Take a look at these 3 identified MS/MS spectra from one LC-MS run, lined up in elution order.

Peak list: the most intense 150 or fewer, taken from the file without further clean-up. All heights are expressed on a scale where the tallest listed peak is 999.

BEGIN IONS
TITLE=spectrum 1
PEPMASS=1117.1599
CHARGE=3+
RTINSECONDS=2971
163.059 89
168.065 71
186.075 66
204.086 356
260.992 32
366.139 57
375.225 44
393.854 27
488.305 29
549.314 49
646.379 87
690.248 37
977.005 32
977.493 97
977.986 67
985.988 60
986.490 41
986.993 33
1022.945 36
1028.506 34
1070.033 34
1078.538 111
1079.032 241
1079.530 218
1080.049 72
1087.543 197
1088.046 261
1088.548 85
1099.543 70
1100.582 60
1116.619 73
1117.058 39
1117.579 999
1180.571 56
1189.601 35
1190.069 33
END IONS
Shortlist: {"QAIHVGN(HexNAc2Hex6)QTFNDGTIVEK": "90%"}
Mass error: -1.1 ppm
Intensity explained: 39%
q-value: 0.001
Organism: Homo sapiens
Assigned peaks: 375.23 y3+, 488.31 y4+, 646.38 y6+, 549.31 b5+, 1078.54 b10-H2O+, 168.07 HexNAc-2H2O oxonium, 186.08 HexNAc-H2O oxonium, 204.09 HexNAc oxonium, 366.14 HexHexNAc oxonium, 985.99 Y0++, 1087.54 Y1++, 986.49 Y0++ iso1, 986.99 Y0++ iso2, 1088.05 Y1++ iso1, 1088.55 Y1++ iso2

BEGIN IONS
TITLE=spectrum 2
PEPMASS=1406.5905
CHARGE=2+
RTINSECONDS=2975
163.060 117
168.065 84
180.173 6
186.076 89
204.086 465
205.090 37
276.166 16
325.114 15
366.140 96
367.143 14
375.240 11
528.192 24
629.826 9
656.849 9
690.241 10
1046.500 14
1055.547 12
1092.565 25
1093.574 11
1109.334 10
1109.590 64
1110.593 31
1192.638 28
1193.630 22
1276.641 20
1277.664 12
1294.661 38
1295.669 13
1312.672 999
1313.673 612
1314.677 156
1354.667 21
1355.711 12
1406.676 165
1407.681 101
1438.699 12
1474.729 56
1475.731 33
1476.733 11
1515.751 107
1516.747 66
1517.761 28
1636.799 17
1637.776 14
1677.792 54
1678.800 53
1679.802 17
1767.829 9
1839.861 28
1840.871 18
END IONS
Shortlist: {"GSLSYLN(HexNAc2Hex8)VTR": "90%"}
Mass error: -0.9 ppm
Intensity explained: 79%
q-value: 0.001
Organism: Homo sapiens
Assigned peaks: 276.17 y2+, 375.24 y3+, 168.07 HexNAc-2H2O oxonium, 186.08 HexNAc-H2O oxonium, 204.09 HexNAc oxonium, 366.14 HexHexNAc oxonium, 528.19 Hex2HexNAc oxonium, 1109.59 Y0+, 1312.67 Y1+, 1515.75 Y2+, 1677.79 Y3+, 1839.86 Y4+, 205.09 HexNAc oxonium iso1, 367.14 HexHexNAc oxonium iso1, 1110.59 Y0+ iso1, 1313.67 Y1+ iso1, 1314.68 Y1+ iso2, 1516.75 Y2+ iso1, 1517.76 Y2+ iso2, 1678.80 Y3+ iso1, 1679.80 Y3+ iso2, 1840.87 Y4+ iso1

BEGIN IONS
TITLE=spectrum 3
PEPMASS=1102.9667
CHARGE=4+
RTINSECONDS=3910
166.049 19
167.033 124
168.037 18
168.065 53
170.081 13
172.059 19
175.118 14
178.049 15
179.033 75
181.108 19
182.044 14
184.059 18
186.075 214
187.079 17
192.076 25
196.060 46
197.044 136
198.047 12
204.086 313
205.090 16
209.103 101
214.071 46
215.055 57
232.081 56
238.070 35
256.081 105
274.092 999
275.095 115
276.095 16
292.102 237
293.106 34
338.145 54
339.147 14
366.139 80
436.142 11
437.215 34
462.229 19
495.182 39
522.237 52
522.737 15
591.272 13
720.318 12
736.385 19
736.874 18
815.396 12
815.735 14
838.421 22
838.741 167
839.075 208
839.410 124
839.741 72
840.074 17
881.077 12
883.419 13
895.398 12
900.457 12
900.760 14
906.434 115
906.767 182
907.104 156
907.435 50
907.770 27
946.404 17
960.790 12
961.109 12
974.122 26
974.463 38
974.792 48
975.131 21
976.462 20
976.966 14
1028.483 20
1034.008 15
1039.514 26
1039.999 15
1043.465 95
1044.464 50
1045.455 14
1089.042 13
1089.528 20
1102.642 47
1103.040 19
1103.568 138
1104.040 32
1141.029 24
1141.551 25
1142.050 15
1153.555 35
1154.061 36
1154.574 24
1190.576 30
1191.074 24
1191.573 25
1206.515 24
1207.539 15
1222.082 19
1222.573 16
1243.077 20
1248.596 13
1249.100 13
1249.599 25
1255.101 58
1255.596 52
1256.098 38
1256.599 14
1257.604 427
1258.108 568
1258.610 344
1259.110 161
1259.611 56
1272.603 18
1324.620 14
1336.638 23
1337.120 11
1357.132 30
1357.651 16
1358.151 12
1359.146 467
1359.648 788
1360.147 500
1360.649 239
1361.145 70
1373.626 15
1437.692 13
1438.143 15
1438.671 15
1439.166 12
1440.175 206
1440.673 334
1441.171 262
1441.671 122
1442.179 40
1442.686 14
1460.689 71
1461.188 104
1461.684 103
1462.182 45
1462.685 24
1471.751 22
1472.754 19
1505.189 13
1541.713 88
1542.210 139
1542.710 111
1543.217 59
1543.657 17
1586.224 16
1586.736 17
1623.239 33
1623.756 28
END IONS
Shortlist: {"AHEVSEISVRTVYPPEEETGER, carrying O-linked sugar of composition HexNAc2Hex2NeuAc4 (+1894.646 Da) at an undetermined site": "90%"}
Assigned peaks: 175.12 y1+, 462.23 y4+, 591.27 y5+, 720.32 y6+, 946.40 y8+, 1043.47 y9+, 522.24 y9++, 1206.52 y10+, 1039.51 y18++, 1089.04 y19++, 1153.56 y20++, 1222.08 y21++, 209.10 b2+, 338.15 b3+, 437.22 b4+, 1471.75 b13+, 736.39 b13++, 181.11 a2+, 168.07 HexNAc-2H2O oxonium, 186.08 HexNAc-H2O oxonium, 204.09 HexNAc oxonium, 274.09 NeuAc-H2O oxonium, 292.10 NeuAc oxonium, 366.14 HexHexNAc oxonium, 838.74 Y0+++, 906.43 Y1+++, 1257.60 Y0++, 1359.15 Y1++, 187.08 HexNAc-H2O oxonium iso1, 205.09 HexNAc oxonium iso1, 275.10 NeuAc-H2O oxonium iso1, 276.10 NeuAc-H2O oxonium iso2, 293.11 NeuAc oxonium iso1, 339.15 b3+ iso1, 522.74 y9++ iso1, 839.08 Y0+++ iso1, 839.41 Y0+++ iso2, 839.74 Y0+++ iso3, 906.77 Y1+++ iso1, 907.10 Y1+++ iso2, 907.44 Y1+++ iso3, 1044.46 y9+ iso1, 1154.06 y20++ iso1, 1222.57 y21++ iso1, 1258.11 Y0++ iso1, 1258.61 Y0++ iso2, 1259.11 Y0++ iso3, 1359.65 Y1++ iso1, 1360.15 Y1++ iso2, 1360.65 Y1++ iso3, 1472.75 b13+ iso1

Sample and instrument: Species sampled: Homo sapiens. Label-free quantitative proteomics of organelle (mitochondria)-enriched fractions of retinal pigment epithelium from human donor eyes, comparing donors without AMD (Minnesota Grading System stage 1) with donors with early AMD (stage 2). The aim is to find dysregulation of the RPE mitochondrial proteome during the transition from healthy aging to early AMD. Recorded for this sample: material: retinal pigment epithelium, organelle-enriched fraction; clinical group: early AMD (Minnesota Grading System stage 2). Digestion of the proteins employed trypsin. For these measurements the instrument was Orbitrap Fusion Lumos.